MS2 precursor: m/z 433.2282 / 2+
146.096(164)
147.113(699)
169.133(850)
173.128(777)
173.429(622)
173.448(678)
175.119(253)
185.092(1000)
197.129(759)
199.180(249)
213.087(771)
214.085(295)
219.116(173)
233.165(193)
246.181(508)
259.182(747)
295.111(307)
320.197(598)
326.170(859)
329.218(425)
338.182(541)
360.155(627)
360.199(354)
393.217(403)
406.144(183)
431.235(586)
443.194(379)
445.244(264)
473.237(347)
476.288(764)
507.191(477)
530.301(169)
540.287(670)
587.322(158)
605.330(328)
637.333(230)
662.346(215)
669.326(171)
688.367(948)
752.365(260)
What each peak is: y1 147.113, y2 246.181, y3 393.217, y4 540.287, y5 669.326, b2 197.129, b3 326.170, b4 473.237, y3-CH4SO 329.218, y4-CH4SO 476.288, y5-CH4SO 605.330, y6-CH4SO 662.346, a2 169.133, a4 445.244
What it could be:
1. (+26.02)-LGEFM(+15.99)VK (confidence 85%)
2. none of these (confidence 15%)
Modifications: an acetaldehyde adduct on the N-terminus and oxidation on M5
Calculated mass: 864.4415 Da
Error: +0.4 ppm
Explained intensity: 38%
Bond coverage: 5 of 6
Precursor neutral mass: 864.442 Da
Stretches of unproven order: L1-G2

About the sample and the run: Species sampled: Clostridioides difficile 630. RNA-binding proteins of Clostridium difficile strain 630 were captured from cell lysate with biotinylated bait RNAs on streptavidin beads and identified by mass spectrometry. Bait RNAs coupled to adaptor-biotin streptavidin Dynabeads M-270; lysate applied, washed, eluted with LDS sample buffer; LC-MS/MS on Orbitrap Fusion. Proteolysis: trypsin. Mass spectrometer: Orbitrap Fusion. Fragmentation method: HCD.